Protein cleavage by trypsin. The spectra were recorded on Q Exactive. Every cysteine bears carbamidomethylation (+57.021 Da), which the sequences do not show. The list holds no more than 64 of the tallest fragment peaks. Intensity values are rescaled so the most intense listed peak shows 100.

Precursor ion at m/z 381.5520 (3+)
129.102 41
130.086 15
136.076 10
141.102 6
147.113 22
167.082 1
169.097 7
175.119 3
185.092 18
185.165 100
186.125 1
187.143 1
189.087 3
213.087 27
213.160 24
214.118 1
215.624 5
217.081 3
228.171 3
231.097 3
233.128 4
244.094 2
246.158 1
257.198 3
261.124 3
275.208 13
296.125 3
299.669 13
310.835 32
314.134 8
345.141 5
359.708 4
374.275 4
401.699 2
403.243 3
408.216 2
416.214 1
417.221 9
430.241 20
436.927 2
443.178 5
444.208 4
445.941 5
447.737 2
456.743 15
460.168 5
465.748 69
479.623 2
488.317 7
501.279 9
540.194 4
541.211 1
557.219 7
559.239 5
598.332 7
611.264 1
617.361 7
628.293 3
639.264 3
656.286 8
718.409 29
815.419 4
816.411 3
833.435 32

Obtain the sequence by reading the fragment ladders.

The precursor sits at m/z 381.5520 with charge 3+, so the neutral mass is 1141.634 Da.

Take water plus a proton (19.018) as the start and read the y series from the C-terminus:
y1 147.113: +128.095 = K
y2 275.208: +128.095 = K
y3 374.275: +99.067 = V
y4 488.317: +114.042 = N
y5 617.361: +129.044 = E
y6 718.409: +101.048 = T
y7 833.435: +115.026 = D
Final y -> MH+: 309.21 = an unread stretch

Result: [309.21]DTENVKK, incomplete where a mass is shown.

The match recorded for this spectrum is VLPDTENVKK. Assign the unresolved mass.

309.21 Da is VLP, whose residues add up to 309.205.
Its calculated mass is 1141.634 Da, and the precursor gives 1141.634.

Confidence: confident
Peaks accounted for:
129.102 → y(1)-H2O
130.086 → y(1)-NH3
147.113 → y(1)
185.092 → internal PD-CO
185.165 → a(2)
186.125 → internal NV-CO
189.087 → internal DT-CO
213.087 → internal PD
213.160 → b(2)
214.118 → internal NV
217.081 → internal DT
228.171 → internal VK
231.097 → internal TE
244.094 → internal EN
257.198 → y(2)-H2O
275.208 → y(2)
296.125 → internal PDT-H2O
310.835 → y(8)^3
314.134 → internal PDT
345.141 → internal TEN
359.708 → y(6)^2
374.275 → y(3)
408.216 → y(7)-H2O^2
417.221 → y(7)^2
443.178 → internal PDTE
444.208 → internal TENV
456.743 → y(8)-H2O^2
460.168 → internal DTEN
465.748 → y(8)^2
488.317 → y(4)
557.219 → internal PDTEN
617.361 → y(5)
656.286 → internal PDTENV
718.409 → y(6)
815.419 → y(7)-H2O
816.411 → y(7)-NH3
833.435 → y(7)